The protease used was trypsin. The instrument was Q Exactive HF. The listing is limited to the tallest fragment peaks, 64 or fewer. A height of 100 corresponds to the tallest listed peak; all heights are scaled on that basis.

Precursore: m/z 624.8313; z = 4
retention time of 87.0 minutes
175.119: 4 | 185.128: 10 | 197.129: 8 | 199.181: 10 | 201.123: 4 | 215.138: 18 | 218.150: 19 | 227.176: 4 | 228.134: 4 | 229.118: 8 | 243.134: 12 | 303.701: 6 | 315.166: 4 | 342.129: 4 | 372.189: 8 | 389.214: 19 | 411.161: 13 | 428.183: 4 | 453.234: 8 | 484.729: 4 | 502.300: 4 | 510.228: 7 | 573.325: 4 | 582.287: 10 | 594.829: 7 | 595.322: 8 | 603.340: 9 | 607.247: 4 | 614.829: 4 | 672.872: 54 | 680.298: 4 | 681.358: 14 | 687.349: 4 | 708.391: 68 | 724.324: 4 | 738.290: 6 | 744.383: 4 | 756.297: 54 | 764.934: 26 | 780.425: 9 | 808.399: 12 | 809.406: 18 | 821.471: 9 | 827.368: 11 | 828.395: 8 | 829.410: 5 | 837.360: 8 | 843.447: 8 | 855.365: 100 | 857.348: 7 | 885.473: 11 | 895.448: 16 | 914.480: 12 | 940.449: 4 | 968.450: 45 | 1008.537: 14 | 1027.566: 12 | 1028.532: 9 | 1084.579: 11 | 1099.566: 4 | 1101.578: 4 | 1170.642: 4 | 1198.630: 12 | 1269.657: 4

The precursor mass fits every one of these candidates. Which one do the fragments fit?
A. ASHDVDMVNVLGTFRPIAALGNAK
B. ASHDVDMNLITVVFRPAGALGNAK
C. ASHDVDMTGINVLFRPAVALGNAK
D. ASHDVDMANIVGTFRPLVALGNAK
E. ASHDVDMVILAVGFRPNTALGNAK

Answer: E
Matched b and y ions stand at 10 for A, 7 for B, 8 for C, 7 for D and 17 for E.

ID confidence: firm
Fragment ions:
m/z 218.150: y(2)
m/z 389.214: y(4)
m/z 502.300: y(5)
m/z 573.325: y(6)
m/z 885.473: y(9)
m/z 594.829: y(11) 2+
m/z 672.872: y(13) 2+
m/z 708.391: y(14) 2+
m/z 764.934: y(15) 2+
m/z 821.471: y(16) 2+
m/z 411.161: b(4)
m/z 510.228: b(5)
m/z 756.297: b(7)
m/z 855.365: b(8)
m/z 428.183: b(8) 2+
m/z 968.450: b(9)
m/z 484.729: b(9) 2+
m/z 201.123: y(2)-NH3
m/z 315.166: y(3)-NH3
m/z 372.189: y(4)-NH3
m/z 1170.642: y(11)-H2O
m/z 614.829: y(12)-NH3 2+
m/z 607.247: b(6)-H2O
m/z 738.290: b(7)-H2O
m/z 837.360: b(8)-H2O
m/z 827.368: a(8)
m/z 940.449: a(9)
m/z 185.128: int(LA)
m/z 199.181: int(IL-CO)
m/z 227.176: int(IL)
m/z 228.134: int(AVG)